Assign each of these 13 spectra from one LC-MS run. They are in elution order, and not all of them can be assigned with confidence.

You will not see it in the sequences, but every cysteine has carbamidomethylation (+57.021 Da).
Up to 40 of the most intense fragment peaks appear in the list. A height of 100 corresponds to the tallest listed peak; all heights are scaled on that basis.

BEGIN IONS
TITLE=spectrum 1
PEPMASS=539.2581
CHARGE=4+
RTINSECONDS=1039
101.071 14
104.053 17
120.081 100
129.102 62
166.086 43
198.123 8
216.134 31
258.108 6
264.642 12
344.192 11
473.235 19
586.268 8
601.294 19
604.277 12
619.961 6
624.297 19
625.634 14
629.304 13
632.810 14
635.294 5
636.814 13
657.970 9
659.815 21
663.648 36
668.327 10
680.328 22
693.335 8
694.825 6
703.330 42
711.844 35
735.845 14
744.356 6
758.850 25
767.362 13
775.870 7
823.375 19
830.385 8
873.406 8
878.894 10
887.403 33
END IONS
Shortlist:
1. SKQEMQSAGSQRGR[Dimethyl]GGGSGNF (low, 50%)
2. SKQEMQSAGSQR[Dimethyl]GRGGGSGNF (very low, 30%)
Same sequence; the site is what is uncertain.
Matched peaks, taking the likeliest candidate:
- imm. F, 120.08
- y1, 166.09
- y15-NH3^2+, 703.33
- b20^3+, 663.65
- y15^2+, 711.84
- b2, 216.13
- b12^2+, 659.82
- y13-NH3^2+, 624.30
- b4, 473.24
- imm. M, 104.05
- y13^2+, 632.81
- b19^3+, 625.63
- imm. Q, 101.07
- y16-NH3^2+, 767.36
- b5, 604.28
- b3, 344.19
- y14^2+, 668.33
- b2-H2O, 198.12
- b5-H2O, 586.27
- y16^2+, 775.87
- int. QE, 258.11

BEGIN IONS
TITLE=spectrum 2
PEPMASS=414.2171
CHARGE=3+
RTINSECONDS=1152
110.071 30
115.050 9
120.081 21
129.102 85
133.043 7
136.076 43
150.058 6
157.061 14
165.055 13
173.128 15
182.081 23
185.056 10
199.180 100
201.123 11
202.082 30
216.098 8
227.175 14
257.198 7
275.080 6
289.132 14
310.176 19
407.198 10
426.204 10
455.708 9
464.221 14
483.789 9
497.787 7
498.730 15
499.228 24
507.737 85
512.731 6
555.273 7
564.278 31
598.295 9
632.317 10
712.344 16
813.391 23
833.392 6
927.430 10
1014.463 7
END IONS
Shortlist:
1. LLSNTNCKKY (very high, 99%)
Matched peaks:
- a2, 199.18
- y8^2+, 507.74
- imm. Y, 136.08
- y9^2+, 564.28
- int. SN, 202.08
- y8-NH3^2+, 499.23
- y1, 182.08
- y6, 813.39
- y2, 310.18
- y5, 712.34
- y8-H2O^2+, 498.73
- int. LS-CO, 173.13
- y7^2+, 464.22
- b2, 227.18
- int. CK, 289.13
- int. LS, 201.12
- y6^2+, 407.20
- y7, 927.43
- y7-NH3^2+, 455.71
- y4, 598.30
- int. NT, 216.10
- int. KK, 257.20
- y9-H2O^2+, 555.27
- y8, 1014.46
- imm. C(cam), 133.04
- int. NC, 275.08

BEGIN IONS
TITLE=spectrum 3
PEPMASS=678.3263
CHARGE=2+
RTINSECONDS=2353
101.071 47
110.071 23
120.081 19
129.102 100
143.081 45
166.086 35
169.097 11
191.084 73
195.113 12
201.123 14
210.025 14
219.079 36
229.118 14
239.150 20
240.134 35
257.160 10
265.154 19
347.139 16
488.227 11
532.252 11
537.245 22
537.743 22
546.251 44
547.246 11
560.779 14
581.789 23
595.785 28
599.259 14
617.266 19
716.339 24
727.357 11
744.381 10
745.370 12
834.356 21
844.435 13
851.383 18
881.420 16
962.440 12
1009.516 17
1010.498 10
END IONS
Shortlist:
1. SMQKGGNMKEVF (very high, 99%)
Matched peaks:
- a2, 191.08
- imm. Q, 101.07
- b10^2+, 546.25
- b2, 219.08
- y1, 166.09
- b11^2+, 595.79
- b10-NH3^2+, 537.74
- b10-H2O^2+, 537.25
- b8, 834.36
- y2, 265.15
- imm. F, 120.08
- y9, 1009.52
- y8, 881.42
- b3, 347.14
- y10-NH3^2+, 560.78
- int. EV-CO, 201.12
- int. EV, 229.12
- b9, 962.44
- b5, 532.25
- int. QK, 257.16

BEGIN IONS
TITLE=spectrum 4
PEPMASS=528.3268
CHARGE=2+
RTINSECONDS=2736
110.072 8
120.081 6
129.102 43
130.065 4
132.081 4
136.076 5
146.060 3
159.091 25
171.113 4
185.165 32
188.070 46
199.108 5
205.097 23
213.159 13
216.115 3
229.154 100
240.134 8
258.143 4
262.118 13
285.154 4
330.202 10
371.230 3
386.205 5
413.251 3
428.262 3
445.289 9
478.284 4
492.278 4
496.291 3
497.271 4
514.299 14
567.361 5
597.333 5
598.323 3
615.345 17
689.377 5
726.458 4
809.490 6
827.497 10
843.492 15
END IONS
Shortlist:
1. IVTKQGVTPL (moderate, 75%)
Matched peaks:
- y2, 229.15
- a2, 185.17
- y8, 843.49
- b2, 213.16
- y3, 330.20
- b8, 827.50
- int. GVT-H2O, 240.13
- b8-H2O, 809.49
- int. TP, 199.11
- int. QGVT, 386.21
- int. QGV, 285.15
- int. GVT, 258.14
- int. TP-CO, 171.11
- int. KQGV, 413.25

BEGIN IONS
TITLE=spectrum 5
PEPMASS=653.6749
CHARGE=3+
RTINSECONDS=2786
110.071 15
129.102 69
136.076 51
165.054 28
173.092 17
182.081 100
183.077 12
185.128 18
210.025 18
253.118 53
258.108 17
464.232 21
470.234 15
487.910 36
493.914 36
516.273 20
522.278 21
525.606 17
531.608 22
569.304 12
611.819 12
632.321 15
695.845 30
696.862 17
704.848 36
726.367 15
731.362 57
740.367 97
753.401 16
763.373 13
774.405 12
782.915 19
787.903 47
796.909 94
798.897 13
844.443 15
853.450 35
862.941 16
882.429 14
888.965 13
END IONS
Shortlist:
1. EAGISKNGQTREHALLAY via the M+1 peak (high, 90%)
Matched peaks:
- y1, 182.08
- b14^2+, 740.37
- b15^2+, 796.91
- b14-H2O^2+, 731.36
- y2, 253.12
- imm. Y, 136.08
- b15-H2O^2+, 787.90
- b13^2+, 704.85
- b16^2+, 853.45
- b13-H2O^2+, 695.85
- int. AL, 185.13
- b3, 258.11
- a2, 173.09
- b16-H2O^2+, 844.44
- imm. H, 110.07
- b17^2+, 888.97
- b2-H2O, 183.08

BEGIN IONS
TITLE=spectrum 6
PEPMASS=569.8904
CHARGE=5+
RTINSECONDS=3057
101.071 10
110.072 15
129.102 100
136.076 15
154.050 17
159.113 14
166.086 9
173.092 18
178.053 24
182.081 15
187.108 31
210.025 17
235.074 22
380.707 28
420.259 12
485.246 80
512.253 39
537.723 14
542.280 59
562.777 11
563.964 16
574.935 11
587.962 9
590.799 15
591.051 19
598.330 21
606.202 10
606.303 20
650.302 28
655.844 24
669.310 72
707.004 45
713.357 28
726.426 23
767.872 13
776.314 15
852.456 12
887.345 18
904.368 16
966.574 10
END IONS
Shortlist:
1. NVRDIKIGPECHDVQPPEGRSRDGL via the M+1 peak (high, 90%)
Matched peaks:
- b4, 485.25
- y18^3+, 669.31
- y10^2+, 542.28
- y19^3+, 707.00
- b13^3+, 512.25
- y7^2+, 380.71
- y13^2+, 713.36
- y17^3+, 650.30
- y12^2+, 655.84
- b6, 726.43
- b5, 598.33
- imm. H, 110.07
- b13^2+, 767.87
- b7^2+, 420.26
- y15^3+, 574.94
- imm. Q, 101.07
- b15^3+, 587.96

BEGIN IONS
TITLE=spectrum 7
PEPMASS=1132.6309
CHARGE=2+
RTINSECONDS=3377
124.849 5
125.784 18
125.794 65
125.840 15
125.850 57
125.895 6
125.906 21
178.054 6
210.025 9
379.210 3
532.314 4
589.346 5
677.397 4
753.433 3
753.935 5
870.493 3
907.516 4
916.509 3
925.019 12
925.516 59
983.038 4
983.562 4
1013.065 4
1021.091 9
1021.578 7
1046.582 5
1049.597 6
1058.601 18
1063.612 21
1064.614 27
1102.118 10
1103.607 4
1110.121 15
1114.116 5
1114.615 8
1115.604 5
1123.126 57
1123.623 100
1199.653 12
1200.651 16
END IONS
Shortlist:
1. GKIDTIEIITDRQSGKKRGF via the M+2 peak (high, 90%)
Matched peaks:
- precursor-NH3^2+ 13C, 1123.62
- y16^2+ 13C, 925.52
- precursor-NH3^2+, 1123.13
- y9 13C, 1064.61
- y9, 1063.61
- b11 13C, 1200.65
- y16^2+, 925.02
- b11, 1199.65
- y13^2+ 13C, 753.94
- y9-NH3, 1046.58
- y8, 907.52
- y3, 379.21
- y13^2+, 753.43
- b8, 870.49
- y16-NH3^2+, 916.51

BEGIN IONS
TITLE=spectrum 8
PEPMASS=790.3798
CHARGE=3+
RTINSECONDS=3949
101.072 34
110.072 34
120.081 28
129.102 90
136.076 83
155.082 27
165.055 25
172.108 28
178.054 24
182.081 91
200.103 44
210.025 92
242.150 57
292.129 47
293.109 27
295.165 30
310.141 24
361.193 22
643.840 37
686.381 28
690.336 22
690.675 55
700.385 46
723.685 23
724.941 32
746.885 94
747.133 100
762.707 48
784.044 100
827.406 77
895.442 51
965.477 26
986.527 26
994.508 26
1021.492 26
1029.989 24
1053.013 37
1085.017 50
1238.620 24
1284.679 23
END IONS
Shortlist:
1. QAAQARLGADM[Oxidation]EDVCGRLVQY via the M+2 peak (high, 85%)
Matched peaks:
- precursor-NH3^3+, 784.04
- y1, 182.08
- imm. Y, 136.08
- int. LGA, 242.15
- y7, 895.44
- b20-NH3^2+, 1085.02
- y2-H2O, 292.13
- b2, 200.10
- a1, 101.07
- a2, 172.11
- y2-NH3, 293.11
- b10-NH3, 965.48
- y8, 994.51
- y2, 310.14

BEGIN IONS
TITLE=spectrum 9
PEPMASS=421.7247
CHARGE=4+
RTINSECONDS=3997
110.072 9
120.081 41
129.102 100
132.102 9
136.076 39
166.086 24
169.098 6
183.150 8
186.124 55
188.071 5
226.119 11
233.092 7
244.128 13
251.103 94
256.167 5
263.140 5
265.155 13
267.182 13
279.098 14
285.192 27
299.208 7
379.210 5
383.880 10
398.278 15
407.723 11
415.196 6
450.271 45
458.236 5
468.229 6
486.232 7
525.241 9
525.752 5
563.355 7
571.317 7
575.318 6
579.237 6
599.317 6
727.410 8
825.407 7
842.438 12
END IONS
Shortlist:
1. DYDKIGKNDAIGKVF via the M+1 peak (high, 90%)
Matched peaks:
- a2, 251.10
- int. GK, 186.12
- y4, 450.27
- imm. F, 120.08
- imm. Y, 136.08
- int. GKV, 285.19
- y1, 166.09
- int. IGKV, 398.28
- b2, 279.10
- y2, 265.16
- int. DK, 244.13
- y5, 563.36
- int. KIG, 299.21
- int. GKND, 415.20

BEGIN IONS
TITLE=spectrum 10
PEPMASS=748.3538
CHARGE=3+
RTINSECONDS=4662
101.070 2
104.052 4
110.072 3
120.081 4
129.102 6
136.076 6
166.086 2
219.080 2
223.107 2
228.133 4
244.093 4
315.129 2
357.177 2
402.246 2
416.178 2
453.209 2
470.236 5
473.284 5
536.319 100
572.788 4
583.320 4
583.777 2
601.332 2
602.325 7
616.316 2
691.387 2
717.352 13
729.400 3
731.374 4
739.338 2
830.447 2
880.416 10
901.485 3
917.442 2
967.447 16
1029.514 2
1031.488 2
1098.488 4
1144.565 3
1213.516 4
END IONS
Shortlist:
1. INEKMLTAQDMSYDEARNL via the M+1 peak (very high, 99%)
Matched peaks:
- y8, 967.45
- y6, 717.35
- y7, 880.42
- y5, 602.33
- imm. Y, 136.08
- y4, 473.28
- imm. M, 104.05
- y10, 1213.52
- b2, 228.13
- y9, 1098.49
- b10^2+, 572.79
- b10, 1144.57
- b6, 729.40
- b8, 901.49
- int. AQD, 315.13
- b5, 616.32
- imm. Q, 101.07
- y3, 402.25
- b7, 830.45
- b3, 357.18
- int. TAQD, 416.18

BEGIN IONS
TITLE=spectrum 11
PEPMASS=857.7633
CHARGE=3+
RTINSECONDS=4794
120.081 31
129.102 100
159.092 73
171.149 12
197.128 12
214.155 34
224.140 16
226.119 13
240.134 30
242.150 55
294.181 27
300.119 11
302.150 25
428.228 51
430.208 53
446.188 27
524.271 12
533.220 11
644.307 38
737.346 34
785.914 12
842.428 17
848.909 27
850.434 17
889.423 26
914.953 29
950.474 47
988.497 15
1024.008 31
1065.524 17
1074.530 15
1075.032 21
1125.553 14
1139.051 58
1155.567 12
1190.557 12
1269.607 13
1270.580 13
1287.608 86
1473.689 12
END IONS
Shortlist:
1. TGIRPARVVSSTSEEEEAFTEKF via the M+1 peak (high, 90%)
Matched peaks:
- b21^2+, 1139.05
- b18^2+, 950.47
- imm. F, 120.08
- b19^2+, 1024.01
- b17^2+, 914.95
- y2, 294.18
- b20^2+ 13C, 1075.03
- b20-H2O^2+, 1065.52
- b16^2+, 850.43
- b20^2+, 1074.53
- y4, 524.27
- b15^2+, 785.91

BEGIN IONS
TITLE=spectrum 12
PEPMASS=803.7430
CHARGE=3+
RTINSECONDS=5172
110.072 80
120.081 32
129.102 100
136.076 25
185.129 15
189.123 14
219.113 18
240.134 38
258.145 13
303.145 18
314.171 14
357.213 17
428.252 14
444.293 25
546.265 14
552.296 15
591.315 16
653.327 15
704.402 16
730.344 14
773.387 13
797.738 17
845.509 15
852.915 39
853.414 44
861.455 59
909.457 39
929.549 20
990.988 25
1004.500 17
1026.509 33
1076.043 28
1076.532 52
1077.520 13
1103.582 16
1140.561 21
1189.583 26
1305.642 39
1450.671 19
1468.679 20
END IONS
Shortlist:
1. KEVAYLGNEVSDEECLKRVGL via the M+1 peak (very high, 99%)
Matched peaks:
- y15^2+ 13C, 853.41
- b12, 1305.64
- y16^2+, 909.46
- y15^2+, 852.92
- b2-H2O, 240.13
- y18^2+, 1026.51
- y19^2+, 1076.04
- y17^2+, 990.99
- y4, 444.29
- imm. Y, 136.08
- y20^2+, 1140.56
- b9, 1004.50
- b3, 357.21
- precursor-NH3^3+, 797.74
- b5, 591.32
- b6, 704.40
- b10, 1103.58
- y7, 845.51
- b12^2+, 653.33
- b10^2+, 552.30
- b4, 428.25
- y2, 189.12
- b2, 258.15

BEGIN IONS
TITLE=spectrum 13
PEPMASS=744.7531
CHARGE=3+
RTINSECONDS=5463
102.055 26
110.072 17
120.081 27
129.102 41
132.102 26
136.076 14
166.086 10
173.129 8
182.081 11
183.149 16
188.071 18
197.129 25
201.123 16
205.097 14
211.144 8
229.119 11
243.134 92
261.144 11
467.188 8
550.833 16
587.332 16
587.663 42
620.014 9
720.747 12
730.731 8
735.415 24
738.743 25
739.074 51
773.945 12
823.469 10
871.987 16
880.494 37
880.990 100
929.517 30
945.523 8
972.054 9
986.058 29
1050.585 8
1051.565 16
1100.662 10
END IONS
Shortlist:
1. VEN[Deamidated]KKAQLVVIAHDVDPIEL via the M+1 peak (moderate, 65%)
Matched peaks:
- b16^2+, 880.99
- y2-H2O, 243.13
- precursor-NH3^3+ 13C, 739.07
- y16^2+, 880.49
- b17^2+, 929.52
- b18^2+, 986.06
- imm. E, 102.06
- y1, 132.10
- precursor-NH3^3+, 738.74
- imm. H, 110.07
- a2, 201.12
- int. PI-CO, 183.15
- b16-H2O^2+, 871.99
- b14^2+, 773.95
- b2, 229.12
- y2, 261.14
- b15^2+, 823.47
- int. PI, 211.14
- int. HDVD, 467.19
- b19^2+, 1050.59

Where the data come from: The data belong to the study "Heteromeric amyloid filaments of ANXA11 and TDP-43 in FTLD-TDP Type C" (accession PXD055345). The sample is from Homo sapiens. The sample was digested using chymotrypsin. Instrument used: Q Exactive Plus. Fragmentation used: HCD.